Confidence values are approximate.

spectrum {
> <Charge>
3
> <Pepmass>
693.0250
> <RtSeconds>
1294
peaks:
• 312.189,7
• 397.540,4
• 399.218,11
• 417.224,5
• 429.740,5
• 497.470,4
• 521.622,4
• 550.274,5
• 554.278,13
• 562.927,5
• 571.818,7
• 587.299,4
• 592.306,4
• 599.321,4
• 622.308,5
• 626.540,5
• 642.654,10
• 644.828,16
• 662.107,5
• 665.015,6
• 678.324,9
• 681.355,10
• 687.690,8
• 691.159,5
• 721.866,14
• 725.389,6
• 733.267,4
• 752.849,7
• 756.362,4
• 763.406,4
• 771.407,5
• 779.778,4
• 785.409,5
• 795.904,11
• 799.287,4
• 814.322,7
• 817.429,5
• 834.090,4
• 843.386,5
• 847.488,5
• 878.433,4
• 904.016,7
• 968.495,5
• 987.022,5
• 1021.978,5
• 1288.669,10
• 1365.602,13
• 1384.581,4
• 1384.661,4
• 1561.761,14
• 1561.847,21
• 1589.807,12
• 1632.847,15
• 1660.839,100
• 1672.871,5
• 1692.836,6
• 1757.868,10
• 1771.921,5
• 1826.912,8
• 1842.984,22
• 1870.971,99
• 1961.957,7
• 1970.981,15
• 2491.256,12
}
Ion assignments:
PLT internal	312.189
y4-H2O	399.218
y4	417.224
b10++	644.828
b12++	721.866
y8-H2O	771.407
b7	847.488
b10	1288.669
b13	1589.807
a14	1632.847
b14	1660.839
b15	1757.868
a16	1842.984
b16	1870.971
Peptide: VPFPRLHFFM[+15.9949]PGFAPLTS, strong
Modified residues: oxidation on M10; Elemental formula: C102H145N23O22S; Bonds covered: 7 of 17; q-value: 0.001; Neutral mass: 2076.053 Da

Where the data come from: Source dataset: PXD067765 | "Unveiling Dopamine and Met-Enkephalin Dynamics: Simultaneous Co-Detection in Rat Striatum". The sample material stems from Rattus norvegicus. Experimental condition: material: striatal slice releasate; extract: C18 microbead capture. The peptides were not produced by a protease digestion step. The peptides were measured on timsTOF Pro 2.